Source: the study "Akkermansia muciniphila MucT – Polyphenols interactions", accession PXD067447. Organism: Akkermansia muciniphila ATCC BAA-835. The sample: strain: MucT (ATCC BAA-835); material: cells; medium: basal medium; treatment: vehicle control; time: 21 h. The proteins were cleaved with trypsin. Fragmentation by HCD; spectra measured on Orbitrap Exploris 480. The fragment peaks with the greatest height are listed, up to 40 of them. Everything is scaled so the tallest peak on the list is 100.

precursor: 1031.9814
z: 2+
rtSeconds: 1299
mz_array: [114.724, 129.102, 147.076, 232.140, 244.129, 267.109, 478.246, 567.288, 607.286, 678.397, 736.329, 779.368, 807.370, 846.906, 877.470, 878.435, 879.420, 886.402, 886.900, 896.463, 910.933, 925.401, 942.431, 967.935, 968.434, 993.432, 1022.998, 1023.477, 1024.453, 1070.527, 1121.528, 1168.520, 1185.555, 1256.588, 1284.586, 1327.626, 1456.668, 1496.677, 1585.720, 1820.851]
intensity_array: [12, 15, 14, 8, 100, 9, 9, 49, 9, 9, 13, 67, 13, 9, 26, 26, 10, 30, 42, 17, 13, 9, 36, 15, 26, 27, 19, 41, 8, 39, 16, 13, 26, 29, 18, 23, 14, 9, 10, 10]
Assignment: KYWEEAADKYPDTAYGR
Conf.: firm
Calculated monoisotopic mass: 2061.9432 Da | Precursor mass error: +2.4 ppm | Backbone bonds with an ion: 12 of 16 | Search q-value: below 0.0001 | Protein match: Tetratricopeptide repeat protein (Amuc_1744, B2UMK6) | Residues: 174-190 | Order not shown by the fragments: P11-D12, T13-Y15, G16-R17
Peak labels: 232.140 -> y2+, 244.129 -> int DK, 478.246 -> b3+, 567.288 -> y5+, 607.286 -> b4+, 736.329 -> b5+, 779.368 -> y7+, 807.370 -> b6+, 886.402 -> y15++, 886.900 -> y15++ iso1, 925.401 -> y8-NH3+, 942.431 -> y8+, 967.935 -> y16++, 968.434 -> y16++ iso1, 993.432 -> b8+, 1070.527 -> y9+, 1121.528 -> b9+, 1168.520 -> y10-NH3+, 1185.555 -> y10+, 1256.588 -> y11+, 1284.586 -> b10+, 1327.626 -> y12+, 1456.668 -> y13+, 1496.677 -> b12+, 1585.720 -> y14+